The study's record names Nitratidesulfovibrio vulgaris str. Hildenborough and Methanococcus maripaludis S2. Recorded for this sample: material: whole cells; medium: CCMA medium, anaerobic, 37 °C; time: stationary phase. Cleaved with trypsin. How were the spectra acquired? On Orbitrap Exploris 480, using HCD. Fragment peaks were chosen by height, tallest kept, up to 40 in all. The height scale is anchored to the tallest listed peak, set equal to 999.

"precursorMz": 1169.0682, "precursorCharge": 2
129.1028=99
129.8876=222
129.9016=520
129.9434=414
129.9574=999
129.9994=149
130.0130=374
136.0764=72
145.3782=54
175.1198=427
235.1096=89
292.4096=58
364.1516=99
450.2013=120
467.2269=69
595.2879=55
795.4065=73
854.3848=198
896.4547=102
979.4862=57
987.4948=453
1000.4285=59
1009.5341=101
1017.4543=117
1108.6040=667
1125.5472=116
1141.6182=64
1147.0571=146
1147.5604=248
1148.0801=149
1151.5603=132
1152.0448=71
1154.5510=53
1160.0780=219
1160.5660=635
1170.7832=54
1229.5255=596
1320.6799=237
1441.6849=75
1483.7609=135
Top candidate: YAEYGGGRYPDVITSLQYER [0.99]
Elemental formula: C105H153N27O34
Intensity explained: 54%
Bond coverage: 11 of 19
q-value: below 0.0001
Taxon: Nitratidesulfovibrio vulgaris
Order not fixed by the main ion series: Y1-A2, Y4-R8, P10-D11, S15-L16, Y18-E19
Fragment matches: 1108.6040 is y9, 1160.5660 is p-NH3++, 1229.5255 is b11, 987.4948 is y17++, 175.1198 is y1, 1320.6799 is y11, 1160.0780 is p-H2O++, 854.3848 is b8, 1483.7609 is y12, 450.2013 is y3-NH3, 1017.4543 is b9, 896.4547 is y7, 1009.5341 is y8, 364.1516 is b3, 235.1096 is b2, 1441.6849 is b13, 795.4065 is y6, 136.0764 is imm(Y), 467.2269 is y3, 1000.4285 is b9-NH3, 595.2879 is y4